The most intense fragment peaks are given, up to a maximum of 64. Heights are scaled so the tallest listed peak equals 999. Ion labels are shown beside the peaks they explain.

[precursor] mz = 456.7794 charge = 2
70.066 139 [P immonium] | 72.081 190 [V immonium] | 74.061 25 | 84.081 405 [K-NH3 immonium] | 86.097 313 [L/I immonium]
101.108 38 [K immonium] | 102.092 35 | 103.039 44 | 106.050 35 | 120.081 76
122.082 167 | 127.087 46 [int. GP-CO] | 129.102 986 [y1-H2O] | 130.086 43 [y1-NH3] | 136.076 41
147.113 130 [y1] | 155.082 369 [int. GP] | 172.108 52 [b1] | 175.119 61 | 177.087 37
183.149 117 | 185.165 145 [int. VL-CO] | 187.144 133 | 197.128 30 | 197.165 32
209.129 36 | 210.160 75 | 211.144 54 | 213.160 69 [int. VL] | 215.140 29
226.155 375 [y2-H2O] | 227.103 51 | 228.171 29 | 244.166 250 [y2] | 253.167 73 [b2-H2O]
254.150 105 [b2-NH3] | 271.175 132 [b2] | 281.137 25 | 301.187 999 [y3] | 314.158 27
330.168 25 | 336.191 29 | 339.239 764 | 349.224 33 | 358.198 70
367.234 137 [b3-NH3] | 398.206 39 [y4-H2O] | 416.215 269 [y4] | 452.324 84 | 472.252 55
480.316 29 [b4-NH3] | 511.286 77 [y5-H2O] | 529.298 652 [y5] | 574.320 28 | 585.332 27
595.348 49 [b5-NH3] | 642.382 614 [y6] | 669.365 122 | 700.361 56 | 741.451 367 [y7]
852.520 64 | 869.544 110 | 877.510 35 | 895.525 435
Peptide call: (+43.01)-KVLIDGPK
Probability: 90%
Modifications: carbamylation on the N-terminus | Molecular formula: C41H73N11O12 | Intensity explained: 70% | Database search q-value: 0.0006

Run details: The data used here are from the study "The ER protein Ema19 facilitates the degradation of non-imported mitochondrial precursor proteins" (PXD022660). Species listed for the study: Chlamydomonas reinhardtii and Saccharomyces cerevisiae. Recorded for this sample: material: cell lysate; medium: full medium with 2% glucose; extract: GFP-Trap co-immunoprecipitation, on-bead tryptic digest. Cleavage enzyme: trypsin. Acquired on Q Exactive HF. Note that fragments of known charge are reported as if singly charged.